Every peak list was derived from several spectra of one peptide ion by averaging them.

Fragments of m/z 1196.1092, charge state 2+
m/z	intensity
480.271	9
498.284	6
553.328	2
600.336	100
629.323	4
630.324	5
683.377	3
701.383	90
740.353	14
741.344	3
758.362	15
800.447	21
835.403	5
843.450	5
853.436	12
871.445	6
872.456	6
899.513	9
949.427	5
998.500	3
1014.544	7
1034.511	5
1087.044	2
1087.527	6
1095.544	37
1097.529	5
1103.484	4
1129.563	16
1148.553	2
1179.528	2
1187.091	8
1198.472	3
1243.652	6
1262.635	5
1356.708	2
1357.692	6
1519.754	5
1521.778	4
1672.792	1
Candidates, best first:
  SIPTVMEIYN[+0.9840]LDDVVTPSQLR, probability 0.99
Mods: deamidation on N10 | Formula: C105H171N25O36S | Bonds covered: 11 of 20
Fragment matches:
480.271  b5-H2O
498.284  b5
600.336  y5
629.323  b6
683.377  y6-H2O
701.383  y6
740.353  b7-H2O
741.344  b7-H2O+i
758.362  b7
800.447  y7
843.450  a8
853.436  b8-H2O
871.445  b8
872.456  b8+i
899.513  y8
1014.544  y9
1034.511  b9
1087.527  y19-NH3²⁺
1129.563  y10
1187.091  precursor-H2O²⁺
1357.692  y12
1672.792  b15-H2O

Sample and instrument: Sampled organism(s): Zea mays. The fragmentation method was CID.